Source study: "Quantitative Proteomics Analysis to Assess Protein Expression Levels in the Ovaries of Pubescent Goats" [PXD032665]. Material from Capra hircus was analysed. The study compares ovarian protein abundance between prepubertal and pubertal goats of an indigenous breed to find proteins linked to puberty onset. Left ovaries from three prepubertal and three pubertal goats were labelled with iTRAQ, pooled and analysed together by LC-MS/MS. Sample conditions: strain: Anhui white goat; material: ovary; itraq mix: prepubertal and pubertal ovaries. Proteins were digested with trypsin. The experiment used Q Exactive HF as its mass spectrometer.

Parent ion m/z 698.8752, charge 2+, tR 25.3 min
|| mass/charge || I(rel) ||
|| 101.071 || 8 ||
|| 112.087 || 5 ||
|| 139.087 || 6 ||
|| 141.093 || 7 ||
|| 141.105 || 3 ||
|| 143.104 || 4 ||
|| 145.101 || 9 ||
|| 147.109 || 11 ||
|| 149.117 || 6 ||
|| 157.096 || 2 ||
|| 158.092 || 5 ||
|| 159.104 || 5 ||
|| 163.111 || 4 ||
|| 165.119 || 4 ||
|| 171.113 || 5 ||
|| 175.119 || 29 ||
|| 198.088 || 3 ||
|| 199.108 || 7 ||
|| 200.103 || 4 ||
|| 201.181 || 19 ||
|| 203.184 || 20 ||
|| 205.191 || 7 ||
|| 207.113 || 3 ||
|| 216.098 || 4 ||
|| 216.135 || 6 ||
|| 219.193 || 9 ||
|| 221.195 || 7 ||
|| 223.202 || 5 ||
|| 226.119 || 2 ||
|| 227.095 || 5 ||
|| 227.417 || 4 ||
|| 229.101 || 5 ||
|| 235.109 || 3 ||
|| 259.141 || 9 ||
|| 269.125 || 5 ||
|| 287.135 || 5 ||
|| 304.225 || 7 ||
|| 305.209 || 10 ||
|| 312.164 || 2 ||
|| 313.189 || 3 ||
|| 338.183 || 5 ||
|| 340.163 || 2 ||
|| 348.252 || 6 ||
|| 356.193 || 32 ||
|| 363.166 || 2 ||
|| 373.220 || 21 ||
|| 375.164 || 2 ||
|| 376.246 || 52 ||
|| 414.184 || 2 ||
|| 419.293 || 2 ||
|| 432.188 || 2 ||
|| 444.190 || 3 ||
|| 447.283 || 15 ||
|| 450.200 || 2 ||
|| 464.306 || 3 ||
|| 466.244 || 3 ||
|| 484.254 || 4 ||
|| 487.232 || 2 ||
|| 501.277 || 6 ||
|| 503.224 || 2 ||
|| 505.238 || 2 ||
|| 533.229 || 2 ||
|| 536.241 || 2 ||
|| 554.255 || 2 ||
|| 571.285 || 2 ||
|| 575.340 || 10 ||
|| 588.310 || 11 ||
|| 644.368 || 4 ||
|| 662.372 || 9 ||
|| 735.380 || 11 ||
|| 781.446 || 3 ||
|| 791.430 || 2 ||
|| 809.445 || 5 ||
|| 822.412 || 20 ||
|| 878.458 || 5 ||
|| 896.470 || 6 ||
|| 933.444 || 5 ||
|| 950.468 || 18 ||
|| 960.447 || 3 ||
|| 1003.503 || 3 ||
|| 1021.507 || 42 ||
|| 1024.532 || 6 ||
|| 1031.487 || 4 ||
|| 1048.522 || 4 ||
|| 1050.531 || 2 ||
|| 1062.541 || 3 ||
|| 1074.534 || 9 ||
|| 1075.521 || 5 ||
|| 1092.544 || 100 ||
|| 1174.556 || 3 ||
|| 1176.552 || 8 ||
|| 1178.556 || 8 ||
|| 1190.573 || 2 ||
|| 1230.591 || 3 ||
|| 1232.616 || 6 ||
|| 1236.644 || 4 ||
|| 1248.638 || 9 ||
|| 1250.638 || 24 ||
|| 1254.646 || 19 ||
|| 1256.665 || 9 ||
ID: (+304.21)-AAQSFSQPTR
Chance of being right: 0.99
Also possible: n/a
Error: -3.9 ppm
Explained intensity: 48%
Bond coverage: 8 of 9
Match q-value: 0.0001
From protein: Thrombospondin type 1 domain containing 4 (THSD4, A0A8C2R960)
Residues: 275-284
Organism: Capra hircus
Order not shown by the fragments: P8-T9
Fragment assignments:
immonium Q 101.071
immonium R-NH3 112.087
y1-NH3 158.092
PT-CO internal 171.113
y1 175.119
QS-H2O internal 198.088
PT internal 199.108
AQ internal 200.103
SF-CO internal 207.113
QS internal 216.098
QP internal 226.119
SF internal 235.109
y2-NH3 259.141
AQS-H2O internal 269.125
AQS internal 287.135
a1 348.252
y3-NH3 356.193
QSF internal 363.166
y3 373.220
b1 376.246
a2 419.293
b2 447.283
QSFS internal 450.200
y4-NH3 484.254
y4 501.277
y5-NH3 571.285
b3 575.340
y5 588.310
b4-H2O 644.368
b4 662.372
y6 735.380
a5 781.446
b5-H2O 791.430
b5 809.445
y7 822.412
b6-H2O 878.458
b6 896.470
y8-NH3 933.444
y8 950.468
y9-H2O 1003.503
y9 1021.507
b7 1024.532